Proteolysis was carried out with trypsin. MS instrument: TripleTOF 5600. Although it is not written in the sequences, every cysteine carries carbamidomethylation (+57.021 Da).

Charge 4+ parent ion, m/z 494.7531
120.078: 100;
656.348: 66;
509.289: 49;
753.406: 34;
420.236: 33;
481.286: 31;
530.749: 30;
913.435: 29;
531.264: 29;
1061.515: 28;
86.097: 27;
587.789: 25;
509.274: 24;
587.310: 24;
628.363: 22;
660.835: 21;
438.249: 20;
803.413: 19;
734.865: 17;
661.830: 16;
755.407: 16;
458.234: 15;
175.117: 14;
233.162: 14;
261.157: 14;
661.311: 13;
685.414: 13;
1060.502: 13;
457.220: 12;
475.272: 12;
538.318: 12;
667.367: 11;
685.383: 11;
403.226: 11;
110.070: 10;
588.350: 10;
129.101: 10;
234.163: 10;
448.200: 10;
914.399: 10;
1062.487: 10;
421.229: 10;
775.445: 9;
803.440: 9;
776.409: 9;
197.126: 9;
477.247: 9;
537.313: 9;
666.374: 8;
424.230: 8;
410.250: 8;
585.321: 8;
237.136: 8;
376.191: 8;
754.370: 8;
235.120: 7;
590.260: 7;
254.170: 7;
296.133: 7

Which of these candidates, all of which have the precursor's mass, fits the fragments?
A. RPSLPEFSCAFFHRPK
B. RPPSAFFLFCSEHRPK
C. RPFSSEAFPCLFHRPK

Selected: B, RPPSAFFLFCSEHRPK.

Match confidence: high, 99%
Peaks accounted for:
* 86.097 = Imm-L/I
* 110.070 = Imm-H
* 120.078 = Imm-F
* 129.101 = y_1-H2O
* 237.136 = b_2-NH3
* 410.250 = a_4
* 420.236 = b_4-H2O
* 438.249 = b_4
* 457.220 = y_7^2
* 509.289 = b_5
* 530.749 = y_8^2
* 628.363 = a_6
* 656.348 = b_6
* 660.835 = y_10^2
* 666.374 = y_5
* 753.406 = y_6
* 803.413 = b_7
* 913.435 = y_7
* 1060.502 = y_8